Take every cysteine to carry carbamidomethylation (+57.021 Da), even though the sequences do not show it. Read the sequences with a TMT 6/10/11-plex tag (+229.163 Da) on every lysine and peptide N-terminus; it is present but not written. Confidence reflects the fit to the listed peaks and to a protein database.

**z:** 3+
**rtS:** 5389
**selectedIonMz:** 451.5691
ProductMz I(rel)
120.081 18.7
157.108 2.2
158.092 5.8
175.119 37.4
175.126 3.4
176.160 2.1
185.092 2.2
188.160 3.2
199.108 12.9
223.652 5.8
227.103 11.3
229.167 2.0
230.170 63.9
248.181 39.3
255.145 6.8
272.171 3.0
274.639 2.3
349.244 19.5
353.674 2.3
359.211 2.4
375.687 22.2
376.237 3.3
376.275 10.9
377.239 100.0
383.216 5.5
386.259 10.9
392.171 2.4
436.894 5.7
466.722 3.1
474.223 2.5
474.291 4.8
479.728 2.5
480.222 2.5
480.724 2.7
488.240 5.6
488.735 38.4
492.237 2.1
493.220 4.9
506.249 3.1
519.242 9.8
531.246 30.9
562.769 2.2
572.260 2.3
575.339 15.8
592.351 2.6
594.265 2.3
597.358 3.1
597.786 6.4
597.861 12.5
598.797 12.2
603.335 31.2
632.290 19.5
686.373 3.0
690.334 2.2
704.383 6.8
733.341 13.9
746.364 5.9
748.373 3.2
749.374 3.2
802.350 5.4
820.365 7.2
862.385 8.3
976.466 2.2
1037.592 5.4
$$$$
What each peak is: y1 at 175.119, y4(2+) at 274.639, y6(2+) at 375.687, y8 at 976.466, y8(2+) at 488.735, b1 at 377.239, b2 at 474.291, b3 at 603.335, b4 at 704.383, y1-18 at 157.108, y1-17 at 158.092, y3-17 at 474.223, y4-17 at 531.246, y5-17 at 632.290, y6-17 at 733.341, y7-17 at 862.385, y8-18(2+) at 479.728, y8-17(2+) at 480.222, b4-18 at 686.373, a1 at 349.244, a3 at 575.339, int. PE-28 at 199.108, int. PE at 227.103, F immonium at 120.081, whole tag at 230.170, y8-17(2+) 13C at 480.724
Call: FPETTGCRR
P(correct): 99%
Calculated mass: 1351.6870 Da | Precursor error: -1.1 ppm | Explained intensity: 69% | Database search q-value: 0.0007 | Precursor neutral mass: 1351.685 Da | Order not shown by the fragments: G6-R8

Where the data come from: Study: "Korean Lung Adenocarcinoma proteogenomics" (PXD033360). The specimen is from Homo sapiens. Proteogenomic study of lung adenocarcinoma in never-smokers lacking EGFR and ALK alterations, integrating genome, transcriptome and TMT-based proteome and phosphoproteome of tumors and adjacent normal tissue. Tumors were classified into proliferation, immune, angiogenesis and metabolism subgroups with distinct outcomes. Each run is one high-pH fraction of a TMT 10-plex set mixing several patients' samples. Sample details: material: lung tissue; clinical group: never-smoker lung adenocarcinoma without EGFR or ALK alteration; extract: tryptic peptides, high-pH reversed-phase fraction, global proteome; fraction: 22. Digestion was done with trypsin. Instrument: Q Exactive; fragmentation: HCD.